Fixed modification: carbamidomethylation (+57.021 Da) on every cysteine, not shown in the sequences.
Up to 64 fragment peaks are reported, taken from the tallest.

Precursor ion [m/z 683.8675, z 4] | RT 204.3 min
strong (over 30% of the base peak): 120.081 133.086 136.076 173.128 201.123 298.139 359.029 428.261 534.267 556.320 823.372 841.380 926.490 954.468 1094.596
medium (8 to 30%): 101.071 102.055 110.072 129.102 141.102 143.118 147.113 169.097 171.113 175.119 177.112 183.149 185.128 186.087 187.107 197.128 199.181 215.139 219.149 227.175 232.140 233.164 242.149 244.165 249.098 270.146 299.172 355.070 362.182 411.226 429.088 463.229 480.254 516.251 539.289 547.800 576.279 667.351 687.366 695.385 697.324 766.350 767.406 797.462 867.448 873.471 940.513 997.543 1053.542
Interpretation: [Gln->pyro-Glu]-QLHTAYSGLVSSLQGLPAELQQPVGR
Reliability: confident, 99%
Molecular formula: C121H194N34O38 | Calculated monoisotopic mass: 2731.4293 Da | Mass error: +4.2 ppm | Explained intensity: 64% | Protein: Perilipin-4 (PLIN4, Q96Q06) | Protein positions: 1279-1304 | Protein's organism: Homo sapiens | Observed mass: 2731.441 Da
Ion assignments: y4 (428.261); y10 (1094.596); b9 (954.468); int. SL-28 (173.128); int. PAE (298.139); b8 (841.380); int. SL (201.123); y5 (556.320); imm Y (136.076); b8-18 (823.372); b5 (534.267); int. PA (169.097); y1 (175.119); y5-17 (539.289); b6 (697.324); y7 (797.462); int. LQG (299.172); b10 (1053.542); b4 (463.229); y6-17 (667.351); b3 (362.182); imm Q (101.071); int. LQ (242.149); y10(2+) (547.800); int. GL-28 (143.118); b5-18 (516.251); imm H (110.072); y2 (232.140); int. LPAE (411.226); a2 (197.128); int. PA-28 (141.102); int. QG (186.087); y9 (997.543); imm E (102.055); int. VS (187.107); b7-18 (766.350); int. GL (171.113)

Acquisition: The sample material stems from Homo sapiens. Sample conditions: material: breast tumour tissue (FFPE) spiked with super-SILAC mix. Digested with trypsin. Tandem mass spectra were obtained by HCD.